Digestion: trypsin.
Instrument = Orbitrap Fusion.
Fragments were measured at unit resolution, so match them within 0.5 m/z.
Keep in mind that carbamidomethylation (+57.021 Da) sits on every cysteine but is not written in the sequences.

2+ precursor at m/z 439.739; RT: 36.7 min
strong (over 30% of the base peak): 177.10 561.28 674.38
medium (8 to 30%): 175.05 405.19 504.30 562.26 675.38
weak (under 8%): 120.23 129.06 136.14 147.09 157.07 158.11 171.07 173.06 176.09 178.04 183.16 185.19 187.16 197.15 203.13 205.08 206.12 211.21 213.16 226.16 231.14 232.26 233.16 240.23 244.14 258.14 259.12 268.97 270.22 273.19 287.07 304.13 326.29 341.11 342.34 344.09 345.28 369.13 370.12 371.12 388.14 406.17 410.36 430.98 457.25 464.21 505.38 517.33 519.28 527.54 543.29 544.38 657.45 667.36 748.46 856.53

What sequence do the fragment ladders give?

Precursor m/z 439.739 at 2+ works out to 877.463 Da neutral mass.

y ions in order from the C-terminus, measured from water plus a proton (19.018):
y1 175.05: +156.03 = R
y2 304.13: +129.08 = E
y3 405.19: +101.06 = T
y4 504.30: +99.11 = V
y5 561.28: +56.98 = G
y6 674.38: +113.10 = L/I
Interval from the last y ion to the full peptide (MH+): 204.09 = a mass that would fit F + G, or G + M(+15.99)

These steps get as far as [204.09]LGVTER, leaving the gaps open. Mass does not tell L from I, so L stands for either.

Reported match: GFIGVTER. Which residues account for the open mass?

The gap of 204.09 is GF, calculated 204.090.
The peptide's calculated mass is 877.466 Da.

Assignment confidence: 0.99
Annotation:
- 157.07: y1-H2O
- 175.05: y1
- 177.10: a2
- 187.16: b2-H2O
- 205.08: b2
- 287.07: y2-NH3
- 304.13: y2
- 388.14: y3-NH3
- 405.19: y3
- 406.17: y3+i
- 504.30: y4
- 505.38: y4+i
- 543.29: y5-H2O
- 561.28: y5
- 562.26: y5+i
- 674.38: y6
- 675.38: y6+i